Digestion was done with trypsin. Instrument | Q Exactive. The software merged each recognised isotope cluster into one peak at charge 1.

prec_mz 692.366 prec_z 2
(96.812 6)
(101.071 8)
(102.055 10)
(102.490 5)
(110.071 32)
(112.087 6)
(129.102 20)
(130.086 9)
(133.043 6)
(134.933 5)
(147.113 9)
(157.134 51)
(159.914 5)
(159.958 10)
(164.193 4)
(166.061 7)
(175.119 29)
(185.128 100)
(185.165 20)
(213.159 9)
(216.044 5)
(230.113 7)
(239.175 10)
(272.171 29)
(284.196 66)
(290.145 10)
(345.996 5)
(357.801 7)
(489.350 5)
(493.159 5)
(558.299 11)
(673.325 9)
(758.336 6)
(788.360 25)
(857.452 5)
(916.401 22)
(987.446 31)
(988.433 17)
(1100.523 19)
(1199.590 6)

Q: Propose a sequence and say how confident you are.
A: AIVLAQDDASQPR
Certainty: secure

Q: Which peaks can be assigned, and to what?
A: Q immonium (101.071), R-NH3 immonium (112.087), a2 (157.134), y1 (175.119), b2 (185.128), int. IV-CO (185.165), int. IV (213.159), y2 (272.171), b3 (284.196), y5 (558.299), y6 (673.325), y7 (788.360), y8 (916.401), y9 (987.446), y10 (1100.523), y11 (1199.590)